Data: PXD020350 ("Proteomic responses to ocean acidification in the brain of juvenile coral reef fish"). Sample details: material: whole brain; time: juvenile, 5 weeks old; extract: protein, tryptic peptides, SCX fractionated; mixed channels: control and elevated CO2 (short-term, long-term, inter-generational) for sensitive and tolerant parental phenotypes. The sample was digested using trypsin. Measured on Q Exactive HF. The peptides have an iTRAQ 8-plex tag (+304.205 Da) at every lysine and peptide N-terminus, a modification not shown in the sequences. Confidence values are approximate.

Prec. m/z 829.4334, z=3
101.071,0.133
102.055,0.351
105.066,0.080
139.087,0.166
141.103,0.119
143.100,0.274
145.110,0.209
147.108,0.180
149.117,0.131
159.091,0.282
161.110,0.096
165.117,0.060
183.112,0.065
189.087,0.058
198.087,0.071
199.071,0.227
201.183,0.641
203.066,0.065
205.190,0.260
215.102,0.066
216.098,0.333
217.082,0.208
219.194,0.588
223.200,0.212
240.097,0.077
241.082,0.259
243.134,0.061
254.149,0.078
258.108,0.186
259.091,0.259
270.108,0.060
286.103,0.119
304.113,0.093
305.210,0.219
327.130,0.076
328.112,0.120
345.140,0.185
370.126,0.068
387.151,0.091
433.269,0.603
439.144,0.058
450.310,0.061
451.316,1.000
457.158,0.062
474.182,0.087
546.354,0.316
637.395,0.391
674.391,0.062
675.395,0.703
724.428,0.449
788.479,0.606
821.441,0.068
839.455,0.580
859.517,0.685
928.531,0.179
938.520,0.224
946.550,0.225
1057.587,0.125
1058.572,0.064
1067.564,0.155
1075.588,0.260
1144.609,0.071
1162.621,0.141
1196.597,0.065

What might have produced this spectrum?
{"QLELASESQEEVDSWK": 0.99}

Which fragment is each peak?
101.071 = Imm-Q; 102.055 = Imm-E; 159.091 = Imm-W; 189.087 = int(SE-28); 198.087 = int(SQ-18); 199.071 = int(SE-18); 203.066 = int(DS); 215.102 = int(VD); 216.098 = int(SQ); 217.082 = int(SE); 240.097 = int(QE-18); 241.082 = int(EE-18); 243.134 = int(LE); 258.108 = int(QE); 259.091 = int(EE); 286.103 = int(SES-18); 304.113 = int(SES); 305.210 = whole tag; 327.130 = int(ESQ-18); 345.140 = int(ESQ); 387.151 = int(QEE); 433.269 = b(1); 451.316 = y(1); 474.182 = int(ESQE); 546.354 = b(2); 637.395 = y(2); 675.395 = b(3); 724.428 = y(3); 788.479 = b(4); 821.441 = y(4)-18; 839.455 = y(4); 859.517 = b(5); 928.531 = b(6)-18; 938.520 = y(5); 946.550 = b(6); 1057.587 = b(7)-18; 1058.572 = b(7)-17; 1067.564 = y(6); 1075.588 = b(7); 1144.609 = b(8)-18; 1162.621 = b(8); 1196.597 = y(7)

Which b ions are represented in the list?
b1, b2, b3, b4, b5, b6, b7 and b8.

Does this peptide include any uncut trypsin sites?
Zero missed sites.